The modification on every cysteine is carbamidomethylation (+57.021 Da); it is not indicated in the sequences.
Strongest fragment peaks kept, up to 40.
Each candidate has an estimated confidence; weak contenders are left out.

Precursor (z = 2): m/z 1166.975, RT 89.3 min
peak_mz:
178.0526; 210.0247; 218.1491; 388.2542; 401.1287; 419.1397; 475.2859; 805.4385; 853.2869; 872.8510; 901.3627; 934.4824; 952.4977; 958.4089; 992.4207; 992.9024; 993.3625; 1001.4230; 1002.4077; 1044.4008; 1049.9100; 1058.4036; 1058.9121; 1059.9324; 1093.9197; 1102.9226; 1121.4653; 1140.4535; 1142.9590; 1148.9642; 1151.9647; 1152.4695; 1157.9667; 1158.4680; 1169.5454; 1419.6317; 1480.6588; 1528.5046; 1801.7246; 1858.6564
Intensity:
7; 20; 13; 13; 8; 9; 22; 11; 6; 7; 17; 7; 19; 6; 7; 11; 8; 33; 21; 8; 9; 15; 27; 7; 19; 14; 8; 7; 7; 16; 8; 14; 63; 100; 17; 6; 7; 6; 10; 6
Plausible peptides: no reliable match

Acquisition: Species listed for the study: Homo sapiens and Mus musculus. The enzyme used for digestion was trypsin. Mass spectrometer: Q Exactive.